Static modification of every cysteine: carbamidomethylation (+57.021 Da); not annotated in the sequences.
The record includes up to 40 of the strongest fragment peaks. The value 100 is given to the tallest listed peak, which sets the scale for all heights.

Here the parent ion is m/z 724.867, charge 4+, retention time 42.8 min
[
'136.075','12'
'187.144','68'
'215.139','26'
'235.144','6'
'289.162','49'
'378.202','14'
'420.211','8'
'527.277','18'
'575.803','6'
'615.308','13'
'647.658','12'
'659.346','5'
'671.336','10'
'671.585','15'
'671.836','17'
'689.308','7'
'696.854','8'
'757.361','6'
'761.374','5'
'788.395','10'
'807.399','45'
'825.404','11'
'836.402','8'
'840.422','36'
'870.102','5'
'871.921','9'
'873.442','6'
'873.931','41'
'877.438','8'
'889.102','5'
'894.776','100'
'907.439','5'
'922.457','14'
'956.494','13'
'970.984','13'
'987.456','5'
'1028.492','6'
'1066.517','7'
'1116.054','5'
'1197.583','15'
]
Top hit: TIYVGHREPPPGAEAYIPQRYPDNR (high)
PTMs: none; Chemical formula: C130H194N38O38; Share of listed intensity explained: 85%; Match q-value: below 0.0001; Organism: Homo sapiens; Measured neutral mass: 2895.439 Da
Fragment matches:
136.075	imm(Y)
187.144	a2
215.139	b2
289.162	y2
378.202	b3
527.277	b9++
575.803	b10++
615.308	y16+++
647.658	y17+++
671.336	y23++++
671.585	y23++++ 13C
671.836	y23++++ 13C2
696.854	y11++
757.361	int. PQRYPD
761.374	y12++
788.395	b15++
807.399	y21+++
825.404	y14++
840.422	y22+++
870.102	b23+++
873.931	y15++
894.776	y23+++
922.457	y16++
956.494	b8
970.984	y17++
1028.492	y8-NH3

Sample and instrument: In terms of species, the sample is from Homo sapiens. The study asks how the lysosomal protein TMEM55B coordinates cellular responses to oxidative stress. GFP-tagged TMEM55B (wild type or the PPXY-motif mutant P66A) was immunoprecipitated from U2OS cells treated with or without sodium arsenite, and the interactors and ubiquitination sites of TMEM55B were identified by mass spectrometry. Conditions of this sample: strain: U2OS; material: cells; genotype: overexpression of TMEM55B-GFP; extract: GFP immunoprecipitation, gel bands. Digest: trypsin. Instrument = Orbitrap Fusion Lumos; fragmentation = HCD.